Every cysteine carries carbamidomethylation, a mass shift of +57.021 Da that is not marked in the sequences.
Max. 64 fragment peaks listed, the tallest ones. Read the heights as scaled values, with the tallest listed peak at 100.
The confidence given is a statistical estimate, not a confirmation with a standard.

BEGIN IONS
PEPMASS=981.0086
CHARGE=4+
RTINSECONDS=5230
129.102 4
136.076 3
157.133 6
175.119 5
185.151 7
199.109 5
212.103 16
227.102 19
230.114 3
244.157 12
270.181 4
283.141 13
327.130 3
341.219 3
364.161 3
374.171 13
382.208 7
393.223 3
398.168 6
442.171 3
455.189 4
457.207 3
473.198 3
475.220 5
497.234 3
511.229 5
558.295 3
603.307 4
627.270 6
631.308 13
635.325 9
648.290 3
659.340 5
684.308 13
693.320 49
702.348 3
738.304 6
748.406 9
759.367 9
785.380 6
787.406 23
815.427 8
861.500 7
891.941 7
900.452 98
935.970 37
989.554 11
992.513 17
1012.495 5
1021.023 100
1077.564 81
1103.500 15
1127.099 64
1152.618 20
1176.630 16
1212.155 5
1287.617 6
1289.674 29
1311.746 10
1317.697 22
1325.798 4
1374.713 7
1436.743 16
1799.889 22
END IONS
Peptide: ALPEFTGVQTQDPNAVVIGLAPEHFHYQLLNQAFR (99%)
Modifications: none | Chemical formula: C180H270N48O51 | Matched intensity: 82% | Neutral mass: 3920.005 Da | Stretches of unproven order: A1-F5, G7-V8, Q9-D12, P13-N14, P22-E23, N31-Q32, A33-F34
Peaks accounted for:
| m/z | ion |
|---|---|
| 175.119 | y1 |
| 393.223 | y3 |
| 635.325 | y5 |
| 748.406 | y6 |
| 861.500 | y7 |
| 989.554 | y8 |
| 1152.618 | y9 |
| 1289.674 | y10 |
| 1436.743 | y11 |
| 787.406 | y12^2+ |
| 1799.889 | y14 |
| 900.452 | y14^2+ |
| 935.970 | y15^2+ |
| 992.513 | y16^2+ |
| 1021.023 | y17^2+ |
| 1077.564 | y18^2+ |
| 1127.099 | y19^2+ |
| 1176.630 | y20^2+ |
| 1212.155 | y21^2+ |
| 1317.697 | y23^2+ |
| 558.295 | b5 |
| 659.340 | b6 |
| 815.427 | b8 |
| 1287.617 | b12 |
| 891.941 | y14-NH3^2+ |
| 157.133 | a2 |
| 199.109 | int. PE-CO |
| 212.103 | int. PN |
| 227.102 | int. PE |
| 230.114 | int. QT |
| 270.181 | int. AVV |
| 283.141 | int. PNA |
| 327.130 | int. DPN |
| 341.219 | int. LLN |
| 364.161 | int. PEH |
| 374.171 | int. PEF |
| 382.208 | int. PNAV |
| 398.168 | int. DPNA |
| 455.189 | int. QDPN |
| 473.198 | int. QTQD |
| 475.220 | int. PEFT |
| 511.229 | int. PEHF |
| 631.308 | int. PEFTGV |
| 648.290 | int. PEHFH |
| 136.076 | Imm-Y |

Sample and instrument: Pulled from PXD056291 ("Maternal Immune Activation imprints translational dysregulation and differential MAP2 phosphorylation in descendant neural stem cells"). The sample comes from Mus musculus. Recorded for this sample: material: neural stem cell line from fetal forebrain. The peptides result from digestion with trypsin. Acquisition instrument: Q Exactive.